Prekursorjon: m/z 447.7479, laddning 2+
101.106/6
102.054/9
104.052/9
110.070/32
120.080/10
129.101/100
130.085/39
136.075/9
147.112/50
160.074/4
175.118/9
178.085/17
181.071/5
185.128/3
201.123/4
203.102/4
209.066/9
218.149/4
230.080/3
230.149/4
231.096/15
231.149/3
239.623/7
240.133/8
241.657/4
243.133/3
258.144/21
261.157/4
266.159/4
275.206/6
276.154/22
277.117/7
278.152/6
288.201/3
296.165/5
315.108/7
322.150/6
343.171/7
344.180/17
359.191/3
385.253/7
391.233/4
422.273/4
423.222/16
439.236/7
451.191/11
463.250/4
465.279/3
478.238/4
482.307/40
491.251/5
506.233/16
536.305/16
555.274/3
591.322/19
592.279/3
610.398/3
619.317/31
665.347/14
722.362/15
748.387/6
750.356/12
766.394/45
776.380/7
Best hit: KTELFEK [high, 99%]
Modified residues: none; Formula: C41H67N9O13; Calculated mass: 893.4858 Da; Precursor mass error: -5.1 ppm; Matched intensity: 50%; Backbone bonds with an ion: 6 of 6; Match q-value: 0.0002; Protein match: NAD-dependent epimerase/dehydratase (Fjoh_0551, A5FMI2); Location: 48-54; Neutral mass: 893.481 Da; Order not shown by the fragments: none
Interpreted peaks:
101.106,a1
102.054,imm. E
120.080,imm. F
129.101,y1-H2O
130.085,y1-NH3
147.112,y1
230.149,b2
258.144,y2-H2O
276.154,y2
344.180,int. TEL
359.191,b3
423.222,y3
439.236,parent-NH3++
491.251,int. TELF
536.305,y4
665.347,y5
748.387,b6
766.394,y6

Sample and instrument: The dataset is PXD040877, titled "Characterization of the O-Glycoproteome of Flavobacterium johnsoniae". Source organism: Flavobacterium johnsoniae UW101. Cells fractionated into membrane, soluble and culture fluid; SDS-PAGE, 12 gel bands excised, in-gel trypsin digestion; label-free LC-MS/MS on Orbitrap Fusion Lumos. Sample details: strain: UW101; material: soluble fraction; extract: SDS-PAGE gel bands, trypsin digest. For digestion, trypsin was used. The spectra were recorded on Orbitrap Fusion Lumos.